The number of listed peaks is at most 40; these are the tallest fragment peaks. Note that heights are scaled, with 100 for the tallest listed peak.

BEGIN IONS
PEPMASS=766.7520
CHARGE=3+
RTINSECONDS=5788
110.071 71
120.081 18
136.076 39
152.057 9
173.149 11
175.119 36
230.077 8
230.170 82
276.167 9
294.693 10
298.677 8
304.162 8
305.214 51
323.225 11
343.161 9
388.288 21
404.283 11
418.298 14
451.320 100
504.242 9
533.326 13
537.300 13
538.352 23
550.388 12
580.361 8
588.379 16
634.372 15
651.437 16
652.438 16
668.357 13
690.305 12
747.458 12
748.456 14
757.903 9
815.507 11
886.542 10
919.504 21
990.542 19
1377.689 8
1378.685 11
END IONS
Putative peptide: (tmtpro)-VETIGDAYC(cam)VAGGLHK(tmtpro), 99%
Calculated monoisotopic mass: 2297.2335 Da
Error: +0.3 ppm
Backbone bonds with an ion: 10 of 15
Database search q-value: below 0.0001
Taxon: Homo sapiens
Measured neutral mass: 2297.234 Da
Residues the ladder does not order: G5-D6, Y8-V10, G12-L14
Annotated peaks:
mz,ion
110.07,imm H
136.08,imm Y
294.69,y2++
305.21,tag ion
404.28,b1
451.32,y1
533.33,b2
588.38,y2
634.37,b3
747.46,b4
815.51,y5
886.54,y6
919.50,b6
990.54,b7

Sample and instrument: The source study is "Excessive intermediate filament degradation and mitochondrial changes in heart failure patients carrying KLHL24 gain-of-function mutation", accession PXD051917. The sample derives from Homo sapiens. Cleaved with trypsin. Mass spectrometer Orbitrap Exploris 480, fragmentation HCD.